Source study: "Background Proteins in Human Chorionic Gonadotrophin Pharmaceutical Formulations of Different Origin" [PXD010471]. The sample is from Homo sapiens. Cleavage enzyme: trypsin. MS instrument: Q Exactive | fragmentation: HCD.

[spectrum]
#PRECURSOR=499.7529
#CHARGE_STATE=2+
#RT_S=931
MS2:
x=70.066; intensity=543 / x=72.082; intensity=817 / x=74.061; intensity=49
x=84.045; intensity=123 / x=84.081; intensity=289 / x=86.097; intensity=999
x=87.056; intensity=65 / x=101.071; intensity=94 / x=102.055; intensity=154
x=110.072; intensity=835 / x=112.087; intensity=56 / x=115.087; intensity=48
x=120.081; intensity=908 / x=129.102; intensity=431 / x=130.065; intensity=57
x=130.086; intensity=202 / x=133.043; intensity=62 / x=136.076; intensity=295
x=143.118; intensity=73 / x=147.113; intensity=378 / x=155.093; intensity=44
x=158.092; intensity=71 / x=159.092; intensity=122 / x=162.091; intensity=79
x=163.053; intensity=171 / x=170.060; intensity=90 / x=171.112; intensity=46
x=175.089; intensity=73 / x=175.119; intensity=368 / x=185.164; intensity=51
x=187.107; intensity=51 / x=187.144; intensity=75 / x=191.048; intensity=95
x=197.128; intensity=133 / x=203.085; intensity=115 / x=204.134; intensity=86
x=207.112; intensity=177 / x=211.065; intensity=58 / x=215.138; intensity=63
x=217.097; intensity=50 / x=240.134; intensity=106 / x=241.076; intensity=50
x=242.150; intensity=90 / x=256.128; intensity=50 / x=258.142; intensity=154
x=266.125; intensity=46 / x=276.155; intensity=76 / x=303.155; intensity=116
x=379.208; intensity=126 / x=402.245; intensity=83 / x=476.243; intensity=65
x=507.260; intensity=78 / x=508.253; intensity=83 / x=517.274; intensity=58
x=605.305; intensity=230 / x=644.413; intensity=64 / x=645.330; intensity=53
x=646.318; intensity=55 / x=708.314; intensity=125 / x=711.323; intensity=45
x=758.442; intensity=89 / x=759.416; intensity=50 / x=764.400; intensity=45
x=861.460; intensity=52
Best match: FSSGITGCVK
Probability correct: 55%
Fragment annotation: y1 at 147.113 | y5 at 507.260 | y8 at 764.400 | y1-H2O at 129.102 | y1-NH3 at 130.086 | b2-H2O at 217.097 | a2 at 207.112 | immonium V at 72.082 | immonium T at 74.061 | immonium K-NH3 at 84.081 | immonium L/I at 86.097 | immonium F at 120.081